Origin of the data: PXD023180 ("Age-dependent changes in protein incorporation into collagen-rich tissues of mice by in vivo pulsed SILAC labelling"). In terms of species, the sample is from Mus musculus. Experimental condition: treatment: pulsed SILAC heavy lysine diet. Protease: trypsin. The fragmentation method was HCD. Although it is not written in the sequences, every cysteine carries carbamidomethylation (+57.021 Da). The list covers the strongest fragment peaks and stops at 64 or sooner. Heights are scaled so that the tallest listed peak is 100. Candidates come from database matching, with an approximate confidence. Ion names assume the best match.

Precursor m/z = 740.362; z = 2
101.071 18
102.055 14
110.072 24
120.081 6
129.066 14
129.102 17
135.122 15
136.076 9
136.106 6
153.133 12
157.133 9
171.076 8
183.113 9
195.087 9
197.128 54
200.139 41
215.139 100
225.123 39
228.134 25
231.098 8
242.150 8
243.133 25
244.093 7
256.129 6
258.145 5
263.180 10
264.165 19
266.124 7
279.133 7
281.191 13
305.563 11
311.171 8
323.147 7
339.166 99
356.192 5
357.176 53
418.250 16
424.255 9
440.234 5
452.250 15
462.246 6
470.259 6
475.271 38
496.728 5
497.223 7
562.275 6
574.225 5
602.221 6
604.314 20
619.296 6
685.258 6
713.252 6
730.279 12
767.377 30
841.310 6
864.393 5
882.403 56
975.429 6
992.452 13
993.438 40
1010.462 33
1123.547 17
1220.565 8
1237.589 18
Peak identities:
- y1, 153.133
- y2, 281.191
- y3, 418.250
- y4, 475.271
- y5, 604.314
- y6, 767.377
- y7, 882.403
- y8, 1010.462
- y9, 1123.547
- y9²⁺, 562.275
- y10, 1237.589
- y10²⁺, 619.296
- b2, 243.133
- b3, 357.176
- b4, 470.259
- y1-H2O, 135.122
- y1-NH3, 136.106
- y2-H2O, 263.180
- y2-NH3, 264.165
- y7-H2O, 864.393
- y8-H2O, 992.452
- y8-NH3, 993.438
- y8-H2O²⁺, 496.728
- y8-NH3²⁺, 497.223
- y10-NH3, 1220.565
- b2-H2O, 225.123
- b3-H2O, 339.166
- b4-H2O, 452.250
- a1, 102.055
- a2, 215.139
- GH internal, 195.087
- IN-CO internal, 200.139
- IN internal, 228.134
- LQ internal, 242.150
- QD internal, 244.093
- HQ internal, 266.124
- GHQ internal, 323.147
- NLQ internal, 356.192
- immonium Q, 101.071
- immonium H, 110.072
- immonium Y, 136.076
Peptide call: EINLQDYEGHQK[Label:13C(6)] (confident)
Modifications: a heavy SILAC label on K12
Chemical formula: C57[13C]6H96N18O23
Calculated mass: 1478.7097 Da
Intensity explained: 80%
Bond coverage: 10 of 11
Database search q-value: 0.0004
Residues the ladder does not order: E1-I2